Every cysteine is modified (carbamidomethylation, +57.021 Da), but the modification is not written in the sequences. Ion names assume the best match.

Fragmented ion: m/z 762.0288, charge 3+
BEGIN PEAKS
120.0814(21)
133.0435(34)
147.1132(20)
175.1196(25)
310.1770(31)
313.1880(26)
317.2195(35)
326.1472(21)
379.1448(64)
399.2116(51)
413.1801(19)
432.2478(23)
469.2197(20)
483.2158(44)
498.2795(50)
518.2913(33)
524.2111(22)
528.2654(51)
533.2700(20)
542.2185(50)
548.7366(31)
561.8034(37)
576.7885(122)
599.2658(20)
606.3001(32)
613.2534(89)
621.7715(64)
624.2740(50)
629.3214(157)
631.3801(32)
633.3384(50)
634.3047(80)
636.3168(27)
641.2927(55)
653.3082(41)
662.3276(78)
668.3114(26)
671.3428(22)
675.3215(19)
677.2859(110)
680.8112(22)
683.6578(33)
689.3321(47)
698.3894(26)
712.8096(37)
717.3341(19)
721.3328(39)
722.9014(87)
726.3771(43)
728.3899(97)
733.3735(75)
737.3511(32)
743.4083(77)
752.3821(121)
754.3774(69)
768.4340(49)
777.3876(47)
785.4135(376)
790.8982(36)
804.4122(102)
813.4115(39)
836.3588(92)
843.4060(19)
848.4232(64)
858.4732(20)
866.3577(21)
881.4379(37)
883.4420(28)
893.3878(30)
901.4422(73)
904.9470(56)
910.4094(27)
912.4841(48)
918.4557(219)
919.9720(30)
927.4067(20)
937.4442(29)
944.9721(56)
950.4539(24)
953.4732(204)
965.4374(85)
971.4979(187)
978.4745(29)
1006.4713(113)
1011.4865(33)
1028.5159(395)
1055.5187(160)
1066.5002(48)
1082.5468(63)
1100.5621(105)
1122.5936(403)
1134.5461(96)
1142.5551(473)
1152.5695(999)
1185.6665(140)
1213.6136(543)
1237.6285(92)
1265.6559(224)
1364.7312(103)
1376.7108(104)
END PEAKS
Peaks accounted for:
  147.11 y(1)+ +K
  317.22 y(3)+ +GL
  432.25 y(4)+ +D
  634.30 y(6)+ +SD
  733.37 y(7)+ +V
  804.41 y(8)+ +A
  918.46 y(9)+ +N
  1055.52 y(10)+ +H
  528.27 y(10)++
  1152.57 y(11)+ +P
  576.79 y(11)++
  1265.66 y(12)+ +L
  1364.73 y(13)+ +V
  790.90 y(15)++ +SE
  904.95 y(17)++ +NN
  953.47 y(18)++ +P
  689.33 y(19)+++ +C
  379.14 b(3)+ +FAC
  326.15 int PNN
  413.18 int PNNS
  606.30 int PHNAVS
  641.29 int PNNSEV
  120.08 F immonium
  133.04 C(cam) immonium
Suggested sequence: FACPNNSEVLPHNAVSDDGLK, probability 0.99
Molecular formula: C97H150N28O34S | Calculated mass: 2283.0590 Da | Error: +2.4 ppm | Cleavages seen: 15 of 20 | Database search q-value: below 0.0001 | Observed mass: 2283.065 Da | Order not fixed by the main ion series: F1-A2, S7-E8, S16-D17, G19-L20

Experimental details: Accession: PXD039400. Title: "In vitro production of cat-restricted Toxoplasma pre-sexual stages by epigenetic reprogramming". The study covers Homo sapiens and Toxoplasma gondii RH. The sample: strain: RH AP2XII-1 mAID / AP2XI-2 mAID; material: infected human foreskin fibroblast cells; genotype: AP2XII-1 and AP2XI-2 conditional double knockdown (auxin-inducible degron); treatment: indole-3-acetic acid (AP2 depletion); time: 48 h; medium: DMEM with 10% fetal bovine serum. The protein sample was treated with trypsin for digestion. These spectra were measured on Q Exactive HF.